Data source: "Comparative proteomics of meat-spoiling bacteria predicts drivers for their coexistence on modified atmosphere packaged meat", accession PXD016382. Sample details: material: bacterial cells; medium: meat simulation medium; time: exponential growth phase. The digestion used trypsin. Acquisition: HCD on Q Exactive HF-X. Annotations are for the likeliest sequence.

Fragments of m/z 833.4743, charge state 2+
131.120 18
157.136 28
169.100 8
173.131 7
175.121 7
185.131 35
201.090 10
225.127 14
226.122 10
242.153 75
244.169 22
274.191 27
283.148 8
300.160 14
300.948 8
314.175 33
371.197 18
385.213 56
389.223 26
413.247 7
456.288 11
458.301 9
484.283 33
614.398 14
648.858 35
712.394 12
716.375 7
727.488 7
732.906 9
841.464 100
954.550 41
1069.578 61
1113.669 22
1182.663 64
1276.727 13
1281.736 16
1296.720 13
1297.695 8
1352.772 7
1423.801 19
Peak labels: y1 +R = 175.121; y2 +V = 274.191; y3 +D = 389.223; y7 = 841.464; y8 +L = 954.550; y9 +D = 1069.578; y10 +I = 1182.663; y11 +V = 1281.736; y12 +A = 1352.772; b2 +AI = 185.131; b3 +E = 314.175; b4 +A = 385.213; b5 +V = 484.283; b7 +ID = 712.394; a2 = 157.136; a5 = 456.288; internal EA = 201.090; internal PQ = 226.122; internal EAV = 300.160; internal IEAV = 413.247
Leading candidate: AIEAVIDLPQLNDVR
ID confidence: near certain, 99%
PTMs: none
Molecular formula: C73H124N20O24
Theoretical neutral mass: 1664.9097 Da
Bond coverage: 10 of 14
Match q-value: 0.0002
Protein's organism: Brochothrix thermosphacta
Measured neutral mass: 1664.934 Da
Stretches of unproven order: A1-I2, P9-N12
Probably co-isolated: IQFYGTEVIGVTLPK, charge 2, m/z 832.98; its peaks: b2 = 242.153; y2 = 244.169; y4 = 458.301; y6 = 614.398; y11 = 1113.669; y12 = 1276.727; y13 = 1423.801